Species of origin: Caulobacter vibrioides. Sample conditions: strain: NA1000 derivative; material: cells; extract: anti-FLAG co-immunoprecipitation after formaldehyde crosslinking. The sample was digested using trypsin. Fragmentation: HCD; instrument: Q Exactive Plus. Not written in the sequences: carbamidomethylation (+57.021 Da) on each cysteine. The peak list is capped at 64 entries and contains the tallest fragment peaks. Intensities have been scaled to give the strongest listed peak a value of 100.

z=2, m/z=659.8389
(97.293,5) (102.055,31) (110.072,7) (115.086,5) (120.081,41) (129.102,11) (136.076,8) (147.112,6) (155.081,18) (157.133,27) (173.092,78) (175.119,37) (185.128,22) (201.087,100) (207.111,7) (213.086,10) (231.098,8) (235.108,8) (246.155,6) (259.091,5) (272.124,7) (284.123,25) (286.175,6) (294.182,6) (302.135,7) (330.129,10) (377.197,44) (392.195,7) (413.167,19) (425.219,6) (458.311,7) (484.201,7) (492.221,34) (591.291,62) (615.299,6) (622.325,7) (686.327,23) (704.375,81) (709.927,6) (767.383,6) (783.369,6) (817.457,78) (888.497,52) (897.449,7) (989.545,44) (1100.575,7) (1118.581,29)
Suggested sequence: AEETALLVDMAR
Confidence in the match: 99%
Mods: none | Molecular formula: C55H95N15O20S | Precursor error: +2.6 ppm | Intensity explained: 78% | Backbone bonds with an ion: 10 of 11 | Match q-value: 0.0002 | Protein's organism: Caulobacter vibrioides | Precursor neutral mass: 1317.663 Da | Stretches of unproven order: A1-E2
What each peak is: immonium E at 102.055, internal AL-CO at 157.133, a_2 at 173.092, y_1 at 175.119, internal AL at 185.128, b_2 at 201.087, internal ET-H2O at 213.086, internal ET at 231.098, y_2 at 246.155, internal EE at 259.091, internal TAL at 286.175, a_3 at 302.135, b_3 at 330.129, y_3 at 377.197, b_4-H2O at 413.167, b_5-H2O at 484.201, y_4 at 492.221, y_5 at 591.291, b_6 at 615.299, y_6 at 704.375, y_7 at 817.457, y_8 at 888.497, y_9 at 989.545, y_10-H2O at 1100.575, y_10 at 1118.581